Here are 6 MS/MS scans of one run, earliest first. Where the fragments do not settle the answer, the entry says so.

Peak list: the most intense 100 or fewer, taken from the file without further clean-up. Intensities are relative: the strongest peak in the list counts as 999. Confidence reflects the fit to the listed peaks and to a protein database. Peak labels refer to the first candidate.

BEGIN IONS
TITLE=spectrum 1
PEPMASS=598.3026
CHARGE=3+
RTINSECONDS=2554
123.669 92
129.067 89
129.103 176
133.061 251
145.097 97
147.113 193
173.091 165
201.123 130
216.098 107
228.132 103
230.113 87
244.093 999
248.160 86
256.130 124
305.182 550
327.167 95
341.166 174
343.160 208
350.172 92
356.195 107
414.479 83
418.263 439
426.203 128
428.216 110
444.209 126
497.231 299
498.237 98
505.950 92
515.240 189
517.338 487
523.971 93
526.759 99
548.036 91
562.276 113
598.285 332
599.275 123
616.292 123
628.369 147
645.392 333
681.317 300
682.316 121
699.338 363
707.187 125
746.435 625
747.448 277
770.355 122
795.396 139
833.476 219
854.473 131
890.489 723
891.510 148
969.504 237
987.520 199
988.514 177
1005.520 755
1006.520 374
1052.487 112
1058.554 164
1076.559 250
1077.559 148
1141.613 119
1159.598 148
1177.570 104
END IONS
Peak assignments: 244.093: b2; 1005.520: y10; 890.489: y9; 746.435: y7; 305.182: y3; 517.338: y5; 418.263: y4; 1006.520: y10 iso1; 699.338: b7-18; 645.392: y6; 497.231: b5-18; 1076.559: y11; 833.476: y8; 343.160: b3; 987.520: y10-18; 147.113: y1; 515.240: b5; 129.103: y1-18; 173.091: internal TA; 1058.554: y11-18; 1159.598: y12-18; 1077.559: y11 iso1; 628.369: y6-17; 201.123: y4-17^2; 426.203: b4-18; 444.209: b4; 616.292: b6; 216.098: a2; 228.132: internal QV; 498.237: b5-18 iso1; 145.097: internal TA-28; 230.113: internal TQ; 248.160: y2
Plausible peptides: {"N(deam)QVTATTADGSTQVIGTK": "95%"}
Modified residues: deamidation on N1
Intensity explained: 68%
Cleavages seen: 16 of 17
From protein: Dihydrolipoyl dehydrogenase, mitochondrial (Dld, Q6P6R2)
Position in protein: 160-177

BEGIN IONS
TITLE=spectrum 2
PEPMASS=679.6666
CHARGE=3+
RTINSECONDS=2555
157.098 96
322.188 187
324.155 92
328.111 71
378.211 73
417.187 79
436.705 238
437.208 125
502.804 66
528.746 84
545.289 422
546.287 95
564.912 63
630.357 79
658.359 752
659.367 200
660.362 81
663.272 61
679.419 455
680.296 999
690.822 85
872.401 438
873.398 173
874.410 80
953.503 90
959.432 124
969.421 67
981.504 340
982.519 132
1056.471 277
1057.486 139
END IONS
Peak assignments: 658.359: b5; 872.401: y8; 545.289: y5; 981.504: b8; 1056.471: y10; 436.705: y8^2; 659.367: b5 iso1; 873.398: y8 iso1; 437.208: y8^2 iso1; 959.432: y9; 546.287: y5 iso1; 324.155: internal PPE; 528.746: y10^2; 378.211: b6^2
Plausible peptides: {"K(me)LEC(cam)LPPEPSPDDPDSVK": "20%", "KLE(me)C(cam)LPPEPSPDDPDSVK": "20%", "something else": "60%"}
The peaks do not settle the modification site.

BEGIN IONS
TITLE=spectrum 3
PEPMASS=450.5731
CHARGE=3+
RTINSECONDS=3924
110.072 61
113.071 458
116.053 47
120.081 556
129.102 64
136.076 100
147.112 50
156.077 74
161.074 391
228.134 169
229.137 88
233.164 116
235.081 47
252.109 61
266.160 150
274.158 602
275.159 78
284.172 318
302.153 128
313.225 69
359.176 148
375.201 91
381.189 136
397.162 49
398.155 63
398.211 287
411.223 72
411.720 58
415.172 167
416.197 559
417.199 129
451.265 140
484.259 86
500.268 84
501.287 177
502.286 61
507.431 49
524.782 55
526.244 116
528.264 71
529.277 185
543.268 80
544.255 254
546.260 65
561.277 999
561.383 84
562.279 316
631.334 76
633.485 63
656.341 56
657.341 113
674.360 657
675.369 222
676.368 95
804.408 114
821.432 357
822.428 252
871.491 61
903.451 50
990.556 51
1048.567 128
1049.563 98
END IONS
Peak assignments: 561.277: y4; 674.360: y5; 274.158: a2; 416.197: b4; 120.081: F immonium; 161.074: a1; 821.432: y6; 284.172: y2; 562.279: y4 iso1; 398.211: y3; 544.255: y4-17; 822.428: y6 iso1; 675.369: y5 iso1; 529.277: b5; 501.287: a5; 228.134: internal IGG; 415.172: internal YNH; 266.160: y2-18; 359.176: b3; 381.189: y3-17; 417.199: b4 iso1; 302.153: b2; 1048.567: y9; 804.408: y6-17; 657.341: y5-17; 136.076: Y immonium; 1049.563: y9 iso1; 676.368: y5 iso2; 375.201: internal GGLF; 543.268: y4-18; 275.159: a2 iso1; 411.223: y6^2; 129.102: y1-18; 110.072: H immonium; 502.286: a5 iso1; 252.109: internal NH; 524.782: y9^2; 147.112: y1
Plausible peptides: {"(cam)-MIGGLFIYNHK": "70%", "M(cam)IGGLFIYNHK": "5%", "something else": "25%"}
The peaks do not settle the modification site.

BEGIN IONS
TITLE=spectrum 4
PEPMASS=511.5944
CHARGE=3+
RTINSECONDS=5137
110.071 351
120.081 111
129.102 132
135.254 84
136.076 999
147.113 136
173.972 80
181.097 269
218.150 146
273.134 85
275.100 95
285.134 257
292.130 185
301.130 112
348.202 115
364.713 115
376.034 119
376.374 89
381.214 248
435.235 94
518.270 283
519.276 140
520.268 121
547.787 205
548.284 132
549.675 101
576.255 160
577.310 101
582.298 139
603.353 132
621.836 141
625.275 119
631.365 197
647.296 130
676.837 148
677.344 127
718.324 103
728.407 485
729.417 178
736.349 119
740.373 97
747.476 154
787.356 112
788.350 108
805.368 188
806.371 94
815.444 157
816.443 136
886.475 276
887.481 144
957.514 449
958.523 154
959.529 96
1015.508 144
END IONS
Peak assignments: 136.076: Y immonium; 728.407: y6; 957.514: y9; 110.071: H immonium; 518.270: y4; 886.475: y8; 285.134: internal FH; 381.214: y3; 547.787: y10^2; 631.365: y5; 805.368: b7; 292.130: b2; 729.417: y6 iso1; 576.255: b4; 815.444: y7; 958.523: y9 iso1; 676.837: y12-17^2; 218.150: y2; 1015.508: b9; 887.481: y8 iso1; 519.276: y4 iso1; 816.443: y7 iso1; 147.113: y1; 129.102: y1-18; 548.284: y10^2 iso1; 647.296: b5; 677.344: y12-17^2 iso1; 364.713: y6^2; 348.202: internal PLH; 787.356: b7-18; 301.130: internal HY; 120.081: F immonium; 718.324: b6; 959.529: y9 iso2; 275.100: b2-17; 806.371: b7 iso1; 435.235: y8-17^2; 273.134: internal HY-28
Plausible peptides: {"YQFHAASPLHYAK": "99%"}
Modified residues: none
Intensity explained: 79%
Cleavages seen: 11 of 12

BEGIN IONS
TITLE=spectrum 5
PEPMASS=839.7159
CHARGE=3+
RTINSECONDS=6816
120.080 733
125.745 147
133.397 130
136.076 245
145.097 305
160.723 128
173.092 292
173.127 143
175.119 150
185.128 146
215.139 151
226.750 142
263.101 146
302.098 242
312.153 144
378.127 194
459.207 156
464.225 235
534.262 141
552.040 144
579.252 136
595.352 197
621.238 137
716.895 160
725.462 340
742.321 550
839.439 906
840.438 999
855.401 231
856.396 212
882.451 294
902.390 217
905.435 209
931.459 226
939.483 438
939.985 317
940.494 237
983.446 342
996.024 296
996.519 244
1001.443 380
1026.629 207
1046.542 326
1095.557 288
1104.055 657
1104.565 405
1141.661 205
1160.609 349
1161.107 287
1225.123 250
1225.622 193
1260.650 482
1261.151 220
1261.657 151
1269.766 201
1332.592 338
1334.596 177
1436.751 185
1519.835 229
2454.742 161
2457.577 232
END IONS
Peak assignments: 120.080: F immonium; 742.321: y5; 1001.443: b9; 983.446: y7; 1332.592: y10; 136.076: Y immonium; 464.225: y3; 855.401: y6; 175.119: y1; 579.252: y4
Plausible peptides: {"QAC(cam)LDQDAVIASFDQLYDAW(diox)R": "40%", "something else": "60%"}

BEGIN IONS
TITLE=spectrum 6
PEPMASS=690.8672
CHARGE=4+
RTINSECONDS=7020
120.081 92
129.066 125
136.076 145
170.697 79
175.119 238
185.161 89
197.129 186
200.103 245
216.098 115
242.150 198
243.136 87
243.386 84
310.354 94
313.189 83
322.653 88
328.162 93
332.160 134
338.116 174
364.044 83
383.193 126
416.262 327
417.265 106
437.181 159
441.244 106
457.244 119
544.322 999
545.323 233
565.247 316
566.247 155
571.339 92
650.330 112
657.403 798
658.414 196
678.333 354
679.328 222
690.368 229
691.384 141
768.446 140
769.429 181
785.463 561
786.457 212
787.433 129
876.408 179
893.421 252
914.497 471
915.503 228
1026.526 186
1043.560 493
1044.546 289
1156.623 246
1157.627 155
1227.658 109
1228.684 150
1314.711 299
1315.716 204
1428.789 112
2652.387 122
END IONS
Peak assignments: 544.322: y4; 657.403: y5; 785.463: y6; 1043.560: y8; 914.497: y7; 678.333: b5; 416.262: y3; 565.247: b4; 1314.711: y11; 893.421: b7; 1156.623: y9; 200.103: internal QA; 175.119: y1; 545.323: y4 iso1; 915.503: y7 iso1; 1315.716: y11 iso1; 242.150: internal QL; 1026.526: y8-17; 769.429: y13-18^2; 876.408: b7-17; 338.116: b2; 437.181: b3; 1157.627: y9 iso1; 566.247: b4 iso1; 136.076: Y immonium; 768.446: y6-17; 457.244: internal QLSQ; 216.098: internal SQ; 650.330: a5; 1227.658: y10; 417.265: y3 iso1; 441.244: internal QIQA; 328.162: internal QAQ; 243.136: internal LE; 313.189: internal IQA
Plausible peptides: {"YC(pam)VQLSQIQAQISALEEQLQQIR": "75%", "something else": "25%"}

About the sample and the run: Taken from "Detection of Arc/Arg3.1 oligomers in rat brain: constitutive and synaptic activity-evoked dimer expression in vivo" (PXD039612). Sampled organism(s): Rattus norvegicus. The study asks whether Arc/Arg3.1 forms oligomers in mammalian brain, using in situ crosslinking, Arc immunoprecipitation and SDS-PAGE. Gel bands matching Arc monomer, dimer or oligomer sizes were excised and analysed by LC-MS/MS to confirm Arc in them. Dentate gyrus tissue after LTP induction in rats was compared with contralateral control tissue by immunoblotting. Digestion protease: trypsin. Spectra were recorded on Orbitrap Exploris 480 using HCD fragmentation.